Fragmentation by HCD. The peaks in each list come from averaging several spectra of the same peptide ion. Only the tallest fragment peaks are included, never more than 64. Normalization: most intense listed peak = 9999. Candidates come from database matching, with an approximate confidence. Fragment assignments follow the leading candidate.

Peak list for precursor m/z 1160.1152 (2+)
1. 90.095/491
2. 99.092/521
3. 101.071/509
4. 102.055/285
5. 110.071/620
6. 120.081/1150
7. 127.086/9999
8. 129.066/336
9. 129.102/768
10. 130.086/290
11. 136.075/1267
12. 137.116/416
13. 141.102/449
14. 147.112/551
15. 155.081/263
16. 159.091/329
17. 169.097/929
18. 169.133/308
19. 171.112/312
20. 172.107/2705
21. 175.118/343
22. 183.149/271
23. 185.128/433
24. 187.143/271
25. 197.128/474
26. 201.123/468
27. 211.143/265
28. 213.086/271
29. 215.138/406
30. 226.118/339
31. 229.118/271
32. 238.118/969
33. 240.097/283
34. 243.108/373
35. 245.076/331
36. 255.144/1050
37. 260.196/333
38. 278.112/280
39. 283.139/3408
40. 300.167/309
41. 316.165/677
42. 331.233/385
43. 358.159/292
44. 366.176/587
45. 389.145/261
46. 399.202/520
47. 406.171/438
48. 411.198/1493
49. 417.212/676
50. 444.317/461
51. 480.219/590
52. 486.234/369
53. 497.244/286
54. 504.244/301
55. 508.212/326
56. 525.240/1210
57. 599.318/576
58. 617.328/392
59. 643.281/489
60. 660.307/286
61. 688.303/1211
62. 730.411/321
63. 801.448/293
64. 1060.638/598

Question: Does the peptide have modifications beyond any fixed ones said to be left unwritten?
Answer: Yes, modified as follows: carbamidomethylation on the N-terminus.

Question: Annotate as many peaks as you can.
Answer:
mz,ion
101.07,Q immonium
102.06,E immonium
120.08,F immonium
127.09,a1+
129.10,y1-H2O+
130.09,y1-NH3+
136.08,Y immonium
141.10,int. PA-CO
147.11,y1+
155.08,b1+
169.10,int. PA
185.13,int. LA
187.14,int. LT-CO
197.13,int. LT-H2O
201.12,int. SL
215.14,int. LT
229.12,int. LD
243.11,int. QN
245.08,int. DE
255.14,a2+
260.20,y2+
278.11,int. NY
283.14,b2+
316.17,int. PAF
331.23,y3+
358.16,int. LDE
406.17,int. QNY
411.20,b3+
417.21,int. TPAF
444.32,y4+
497.24,a4+
504.24,int. PAFTS
508.21,b4-NH3+
525.24,b4+
617.33,int. PAFTSL
660.31,a5+
688.30,b5+
1060.64,y10+

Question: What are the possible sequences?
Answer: {"(+57.02)-PQQNYLDELTPAFTSLLAIK": "99%"}

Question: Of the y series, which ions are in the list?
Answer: y1, y2, y3, y4 and y10.

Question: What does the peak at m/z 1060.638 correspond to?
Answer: m/z 1060.638 is assigned as y10+, that is, the last 10 residues (PAFTSLLAIK), charge 1+.